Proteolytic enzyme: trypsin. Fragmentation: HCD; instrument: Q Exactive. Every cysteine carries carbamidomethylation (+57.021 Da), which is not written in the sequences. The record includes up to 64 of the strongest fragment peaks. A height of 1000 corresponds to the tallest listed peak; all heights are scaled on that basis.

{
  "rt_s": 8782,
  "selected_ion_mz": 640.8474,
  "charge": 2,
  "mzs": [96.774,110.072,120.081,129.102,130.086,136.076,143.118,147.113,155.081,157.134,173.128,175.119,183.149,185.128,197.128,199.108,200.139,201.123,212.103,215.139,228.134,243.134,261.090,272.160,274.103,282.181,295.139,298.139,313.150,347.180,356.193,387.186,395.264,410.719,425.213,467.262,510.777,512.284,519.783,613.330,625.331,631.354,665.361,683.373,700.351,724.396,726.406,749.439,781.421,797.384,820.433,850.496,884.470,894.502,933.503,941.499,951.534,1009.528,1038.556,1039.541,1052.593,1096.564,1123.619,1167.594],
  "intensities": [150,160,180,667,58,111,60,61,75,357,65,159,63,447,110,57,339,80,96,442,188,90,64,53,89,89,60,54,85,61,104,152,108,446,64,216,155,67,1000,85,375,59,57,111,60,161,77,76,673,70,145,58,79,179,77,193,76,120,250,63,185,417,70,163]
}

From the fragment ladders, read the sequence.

The precursor is at m/z 640.8474, its charge is 2+, and its neutral mass is 1279.680 Da.

Here is the y series, read from the C-terminus and starting from water plus a proton (19.018):
y1 175.119: +156.101 = R
y3 425.213: +250.094 = a gap that fits S + Y (order open)
y5 625.331: +200.118 = a gap that fits L/I + S, or T + V (order open)
y6 724.396: +99.065 = V
y7 781.421: +57.025 = G
y8 894.502: +113.081 = L/I
y9 1009.528: +115.026 = D
y10 1096.564: +87.036 = S
y11 1167.594: +71.030 = A
Interval from the last y ion to the full peptide (MH+): 113.09 = L/I

Starting from a proton (1.007), the b series reads from the N-terminus:
b2 185.128: +184.121 = a gap that fits A + L/I (order open)
b3 272.160: +87.032 = S
b4 387.186: +115.026 = D

Sequence with mass gaps: LASDLGV{200.118}{250.094}R. Read L as L or I.

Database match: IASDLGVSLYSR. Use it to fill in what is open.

Gap 200.118 -> SL (200.116)
Gap 250.094 -> YS (250.095)
Calculated mass 1279.677 Da; observed 1279.680 Da.

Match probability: 0.99
Ions assigned: 175.119 is y1; 425.213 is y3; 625.331 is y5; 724.396 is y6; 781.421 is y7; 894.502 is y8; 1009.528 is y9; 1096.564 is y10; 1167.594 is y11; 185.128 is b2; 272.160 is b3; 387.186 is b4; 157.134 is a2; 274.103 is internal ASD; 136.076 is immonium Y